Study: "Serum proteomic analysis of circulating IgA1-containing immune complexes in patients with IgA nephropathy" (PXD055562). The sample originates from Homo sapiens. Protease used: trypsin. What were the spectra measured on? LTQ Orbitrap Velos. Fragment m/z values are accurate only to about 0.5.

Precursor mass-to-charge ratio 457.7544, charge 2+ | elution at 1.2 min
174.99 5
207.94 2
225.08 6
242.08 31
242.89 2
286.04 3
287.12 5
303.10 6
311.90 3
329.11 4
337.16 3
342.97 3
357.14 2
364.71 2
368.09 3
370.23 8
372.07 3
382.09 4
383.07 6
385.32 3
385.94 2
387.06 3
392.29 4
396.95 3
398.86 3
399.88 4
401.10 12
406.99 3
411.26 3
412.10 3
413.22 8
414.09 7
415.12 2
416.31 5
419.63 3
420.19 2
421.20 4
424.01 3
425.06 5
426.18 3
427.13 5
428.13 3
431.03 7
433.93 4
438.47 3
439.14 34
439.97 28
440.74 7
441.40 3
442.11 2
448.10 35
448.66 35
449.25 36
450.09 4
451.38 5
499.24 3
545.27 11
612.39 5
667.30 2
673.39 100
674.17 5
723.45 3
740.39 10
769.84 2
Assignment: IQQELQR (prob. 0.99)
Monoisotopic mass: 913.4981 Da
Mass error: -4.2 ppm
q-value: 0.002
Protein: Apolipoprotein B-100 (APOB, P04114)
Protein positions: 2528-2534
Organism: Homo sapiens
Peak labels:
mz,ion
303.10,y2
416.31,y3
545.27,y4
673.39,y5
401.10,y6 2+
242.08,b2
370.23,b3
499.24,b4
612.39,b5
740.39,b6
225.08,b2-NH3
723.45,b6-NH3
449.25,prec-H2O 2+